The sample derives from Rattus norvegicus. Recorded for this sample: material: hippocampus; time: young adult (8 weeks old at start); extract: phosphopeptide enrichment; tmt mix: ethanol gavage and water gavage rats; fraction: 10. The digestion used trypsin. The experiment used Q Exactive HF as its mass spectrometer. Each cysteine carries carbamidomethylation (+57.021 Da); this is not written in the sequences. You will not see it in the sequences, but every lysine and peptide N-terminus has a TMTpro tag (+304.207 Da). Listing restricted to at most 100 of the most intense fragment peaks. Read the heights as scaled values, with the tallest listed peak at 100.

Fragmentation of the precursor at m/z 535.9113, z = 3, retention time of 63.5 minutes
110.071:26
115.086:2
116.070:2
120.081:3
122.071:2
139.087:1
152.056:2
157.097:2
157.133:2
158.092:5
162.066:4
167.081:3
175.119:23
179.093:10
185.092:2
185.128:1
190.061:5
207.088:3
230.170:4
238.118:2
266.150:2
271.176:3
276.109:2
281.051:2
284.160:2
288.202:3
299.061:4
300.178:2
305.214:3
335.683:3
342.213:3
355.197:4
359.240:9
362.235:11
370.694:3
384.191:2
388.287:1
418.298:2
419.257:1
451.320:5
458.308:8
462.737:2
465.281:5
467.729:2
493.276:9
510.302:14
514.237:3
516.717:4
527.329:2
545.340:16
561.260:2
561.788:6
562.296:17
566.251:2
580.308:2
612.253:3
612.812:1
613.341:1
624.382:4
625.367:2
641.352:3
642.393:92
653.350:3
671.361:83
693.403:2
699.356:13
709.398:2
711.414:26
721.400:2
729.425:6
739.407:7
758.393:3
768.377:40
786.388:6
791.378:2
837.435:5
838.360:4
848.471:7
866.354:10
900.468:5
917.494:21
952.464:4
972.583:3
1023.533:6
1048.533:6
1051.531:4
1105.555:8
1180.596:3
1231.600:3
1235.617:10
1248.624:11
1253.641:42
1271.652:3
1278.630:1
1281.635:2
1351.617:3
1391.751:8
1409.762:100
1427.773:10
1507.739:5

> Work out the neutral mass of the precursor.
1604.712 Da, found by subtracting 1.00728 from the m/z and multiplying the difference by 3.

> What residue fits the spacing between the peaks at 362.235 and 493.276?
The spacing of 131.041 matches methionine (M), whose residue mass is 131.040.

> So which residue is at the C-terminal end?
R = arginine.

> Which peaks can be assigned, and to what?
175.119: y1, 288.202: y2, 359.240: y3, 458.308: y4, 545.340: y5, 642.393: y6, 362.235: b1, 493.276: b2, 158.092: y1-17, 271.176: y2-17, 342.213: y3-17, 527.329: y5-18, 624.382: y6-18, 625.367: y6-17, 711.414: y7-98, 791.378: y7-18, 848.471: y8-98, 562.296: b3-98, 699.356: b4-98, 866.354: b5-98, 465.281: a2, 266.150: internal PSV-18, 284.160: internal PSV, 355.197: internal PSVA, 110.071: imm H, 305.214: cleaved tag

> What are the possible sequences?
GMS(ph)HS(ph)PSVALR
Conf.: firm

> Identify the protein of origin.
Prospero homeobox 1 (Prox1, A0A8I6A8R7), residues 92 to 102.

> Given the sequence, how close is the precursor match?
The calculated m/z is 535.9109, so the error is +0.8 ppm.